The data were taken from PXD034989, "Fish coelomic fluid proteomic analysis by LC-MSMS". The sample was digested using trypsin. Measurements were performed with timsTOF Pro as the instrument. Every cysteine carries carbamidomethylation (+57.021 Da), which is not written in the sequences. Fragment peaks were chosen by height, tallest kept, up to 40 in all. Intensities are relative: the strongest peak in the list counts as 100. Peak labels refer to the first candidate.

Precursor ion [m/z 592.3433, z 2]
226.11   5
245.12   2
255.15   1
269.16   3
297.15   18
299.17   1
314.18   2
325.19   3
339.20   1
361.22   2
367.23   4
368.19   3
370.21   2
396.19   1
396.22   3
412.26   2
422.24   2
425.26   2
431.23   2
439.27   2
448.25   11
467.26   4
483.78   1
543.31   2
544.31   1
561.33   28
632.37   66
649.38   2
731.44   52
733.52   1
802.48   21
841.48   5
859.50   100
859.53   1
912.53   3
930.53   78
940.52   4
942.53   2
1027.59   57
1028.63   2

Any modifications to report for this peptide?
Negative.

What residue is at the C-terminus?
Arginine, written R.

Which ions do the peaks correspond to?
y2-NH3 = 245.12; int PAGA = 297.15; int AGAV = 299.17; b4 = 325.19; y3 = 361.22; int PAGAV = 396.22; y4-NH3 = 431.23; y4 = 448.25; int PAGAVA = 467.26; y5-NH3 = 544.31; y5 = 561.33; y6 = 632.37; y7 = 731.44; y8 = 802.48; y9-H2O = 841.48; y9 = 859.50; y10-H2O = 912.53; y10 = 930.53; y11 = 1027.59

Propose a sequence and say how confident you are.
GVPAGAVALSVSR
ID confidence: confident, 99%
Alternative assignments: none in contention

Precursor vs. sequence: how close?
Using the theoretical m/z of 592.3433, one obtains an error of 0.0 ppm.